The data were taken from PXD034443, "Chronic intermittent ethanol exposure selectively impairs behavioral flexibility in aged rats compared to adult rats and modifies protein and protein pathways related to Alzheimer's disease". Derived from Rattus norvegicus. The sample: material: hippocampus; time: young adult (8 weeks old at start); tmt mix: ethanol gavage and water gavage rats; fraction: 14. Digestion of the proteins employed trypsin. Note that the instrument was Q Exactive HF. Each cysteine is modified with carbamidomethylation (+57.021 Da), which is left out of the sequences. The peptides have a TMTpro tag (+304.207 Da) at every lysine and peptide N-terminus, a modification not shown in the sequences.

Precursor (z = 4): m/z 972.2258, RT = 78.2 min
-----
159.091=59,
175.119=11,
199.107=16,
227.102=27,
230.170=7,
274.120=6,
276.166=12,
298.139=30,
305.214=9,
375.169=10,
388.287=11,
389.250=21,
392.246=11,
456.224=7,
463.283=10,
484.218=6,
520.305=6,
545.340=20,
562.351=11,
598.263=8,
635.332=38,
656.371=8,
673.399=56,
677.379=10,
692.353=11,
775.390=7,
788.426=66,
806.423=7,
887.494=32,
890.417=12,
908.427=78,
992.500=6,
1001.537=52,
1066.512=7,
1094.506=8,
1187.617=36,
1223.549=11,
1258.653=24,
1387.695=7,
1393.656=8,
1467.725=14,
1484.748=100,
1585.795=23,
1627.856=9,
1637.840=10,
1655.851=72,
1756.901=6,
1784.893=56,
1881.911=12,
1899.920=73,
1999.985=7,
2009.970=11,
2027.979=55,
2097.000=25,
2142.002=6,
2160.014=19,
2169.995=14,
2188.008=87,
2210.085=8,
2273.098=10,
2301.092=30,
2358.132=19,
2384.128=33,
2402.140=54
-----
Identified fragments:
* 159.091 = Imm-W
* 175.119 = y1
* 199.107 = internal-TP
* 227.102 = internal-PE
* 274.120 = internal-CL
* 276.166 = y2
* 298.139 = internal-PEA
* 305.214 = whole tag
* 375.169 = internal-CLT
* 389.250 = y3
* 392.246 = b1
* 463.283 = b2
* 484.218 = internal-PEAW
* 520.305 = b3
* 545.340 = y5
* 562.351 = internal-EK
* 598.263 = internal-PEAWN
* 635.332 = b4
* 656.371 = y6-NH3
* 673.399 = y6
* 677.379 = internal-KED
* 692.353 = b5
* 775.390 = b6-H2O
* 788.426 = y7
* 806.423 = internal-EKED
* 887.494 = y8
* 890.417 = b7-H2O
* 908.427 = b7
* 1001.537 = y9
* 1066.512 = a8
* 1094.506 = b8
* 1187.617 = y10
* 1223.549 = b9
* 1258.653 = y11
* 1387.695 = y12
* 1467.725 = y13-NH3
* 1484.748 = y13
* 1585.795 = y14
* 1627.856 = a10
* 1637.840 = b10-H2O
* 1655.851 = b10
* 1756.901 = a11
* 1784.893 = b11
* 1881.911 = b12-H2O
* 1899.920 = b12
* 1999.985 = a13
* 2009.970 = b13-H2O
* 2027.979 = b13
* 2160.014 = a14
* 2169.995 = b14-H2O
* 2188.008 = b14
* 2273.098 = a15
* 2301.092 = b15
* 2384.128 = b16-H2O
* 2402.140 = b16
Proposed sequence: SAGDGTDWEKEDQCLTPEAWNVDQGVITR
Estimated confidence: confident, 99%
Modifications: only the fixed ones
Formula: C154[13C]14H259N41[15N]4O58S
Calculated monoisotopic mass: 3884.8772 Da
Share of listed intensity explained: 94%
Measured neutral mass: 3884.874 Da